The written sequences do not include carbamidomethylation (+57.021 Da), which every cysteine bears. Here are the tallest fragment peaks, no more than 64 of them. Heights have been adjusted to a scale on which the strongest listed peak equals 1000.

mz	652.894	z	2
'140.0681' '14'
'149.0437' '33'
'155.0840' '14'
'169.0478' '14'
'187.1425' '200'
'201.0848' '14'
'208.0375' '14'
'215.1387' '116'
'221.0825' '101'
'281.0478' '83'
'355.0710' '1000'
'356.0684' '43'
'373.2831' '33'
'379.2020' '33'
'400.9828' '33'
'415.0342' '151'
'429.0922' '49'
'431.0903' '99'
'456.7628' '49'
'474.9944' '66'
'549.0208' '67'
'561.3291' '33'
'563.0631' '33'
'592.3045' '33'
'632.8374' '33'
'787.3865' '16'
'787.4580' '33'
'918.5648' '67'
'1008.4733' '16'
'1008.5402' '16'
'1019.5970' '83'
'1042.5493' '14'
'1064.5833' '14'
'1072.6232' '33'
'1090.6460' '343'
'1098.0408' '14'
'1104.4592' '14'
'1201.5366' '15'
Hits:
1) TIATDVLFALLK: good
Modified residues: none
Calculated monoisotopic mass: 1303.7751 Da
Matched intensity: 29%
Precursor neutral mass: 1303.773 Da
Order not fixed by the main ion series: T1-I2, D5-A9, L10-K12
Ions assigned:
y3 +LLK: 373.2831
y8: 918.5648
y9 +T: 1019.5970
y10 +A: 1090.6460
b2 +TI: 215.1387
y10-H2O: 1072.6232
a2: 187.1425

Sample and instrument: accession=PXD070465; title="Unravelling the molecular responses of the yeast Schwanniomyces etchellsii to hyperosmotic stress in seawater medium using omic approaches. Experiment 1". Protein digestion was performed with trypsin. The experiment used TripleTOF 6600+ as its mass spectrometer.